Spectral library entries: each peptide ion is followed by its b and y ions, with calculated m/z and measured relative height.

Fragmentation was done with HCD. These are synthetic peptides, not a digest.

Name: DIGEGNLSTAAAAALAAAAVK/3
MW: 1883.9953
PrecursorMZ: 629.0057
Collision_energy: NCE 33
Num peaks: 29
147.113 17 y1
229.118 63 b2
246.181 16 y2
286.140 15 b3
317.218 24 y3
322.211 6 y7++
357.729 1 y8++
388.255 29 y4
415.182 10 b4
459.293 47 y5
530.330 100 y6
586.247 8 b6
643.414 83 y7
699.331 20 b7
714.451 83 y8
785.488 71 y9
786.363 3 b8
856.525 53 y10
887.411 7 b9
927.562 32 y11
958.448 18 b10
998.599 16 y12
1029.485 21 b11
1099.647 15 y13
1100.522 13 b12
1171.559 4 b13
1186.679 17 y14
1242.596 5 b14
1299.763 3 y15

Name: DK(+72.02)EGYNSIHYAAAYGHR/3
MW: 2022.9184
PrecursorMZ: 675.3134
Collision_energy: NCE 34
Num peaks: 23
175.119 32 y1
316.150 61 b2
369.199 15 y3
445.193 23 b3
490.222 3 b8++
502.214 3 b4
523.252 29 y9++
532.263 13 y4
579.794 5 y10++
603.300 25 y5
623.310 7 y11++
665.278 14 b5
674.337 37 y6
680.331 18 y12++
745.374 74 y7
761.863 9 y13++
790.374 57 y14++
854.895 60 y15++
908.437 93 y8
1045.496 100 y9
1158.580 12 y10
1245.612 12 y11
1359.655 3 y12

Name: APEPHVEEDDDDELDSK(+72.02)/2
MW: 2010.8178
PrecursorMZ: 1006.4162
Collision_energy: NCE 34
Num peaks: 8
169.097 32 b2
298.140 31 b3
532.251 24 b5
631.320 44 b6
809.324 45 y13++
857.850 100 y14++
1381.513 68 y11
1480.581 90 y12

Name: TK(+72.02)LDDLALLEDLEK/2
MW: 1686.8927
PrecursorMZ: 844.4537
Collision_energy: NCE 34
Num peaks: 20
147.113 8 y1
276.155 8 y2
302.171 100 b2
389.239 13 y3
415.255 22 b3
430.242 2 y7++
504.266 25 y4
530.282 7 b4
633.309 26 y5
645.309 7 b5
746.393 35 y6
758.393 2 b6
829.430 5 b7
859.477 30 y7
930.514 40 y8
942.514 2 b8
1043.598 18 y9
1158.625 19 y10
1273.652 53 y11
1386.736 77 y12

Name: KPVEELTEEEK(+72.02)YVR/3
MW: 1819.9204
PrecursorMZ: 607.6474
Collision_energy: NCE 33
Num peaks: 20
175.119 72 y1
226.155 7 b2
274.187 47 y2
319.187 12 y4++
325.223 8 b3
399.224 5 b7++
437.251 100 y3
454.266 11 b4
583.309 58 b5
637.367 78 y4
696.393 66 b6
766.409 87 y5
797.440 36 b7
895.452 75 y6
926.483 35 b8
1024.495 42 y7
1055.526 17 b9
1125.542 16 y8
1184.568 16 b10
1384.684 7 b11

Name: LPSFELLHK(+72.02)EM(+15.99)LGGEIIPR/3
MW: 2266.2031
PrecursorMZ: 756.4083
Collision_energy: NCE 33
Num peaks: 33
175.119 16 y1
211.144 18 b2
272.172 43 y2
298.176 8 b3
385.256 16 y3
445.245 2 b4
498.340 27 y4
569.319 4 b9++
574.287 16 b5
627.382 7 y5
633.840 8 b10++
665.855 3 y11++
684.404 34 y6
687.371 11 b6
707.358 15 b11++
734.385 29 y12++
741.425 100 y7
790.927 12 y13++
792.411 3 b13++
800.455 4 b7
847.469 10 y14++
854.509 37 y8
885.443 2 b15++
911.990 12 y15++
985.524 25 y16++
1001.545 16 y9
1029.040 61 y17++
1077.567 17 y18++
1130.587 26 y10
1330.703 20 y11
1413.708 4 b11
1467.762 10 y12
1580.846 3 y13

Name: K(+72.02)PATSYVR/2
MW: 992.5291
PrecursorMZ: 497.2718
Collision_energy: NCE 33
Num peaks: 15
175.119 9 y1
274.187 2 y2
298.176 8 b2
313.169 1 y5++
369.213 11 b3
397.214 27 y7++
437.251 3 y3
470.261 1 b4
524.283 11 y4
557.293 1 b5
625.330 32 y5
696.367 52 y6
720.356 1 b6
793.420 100 y7
819.425 1 b7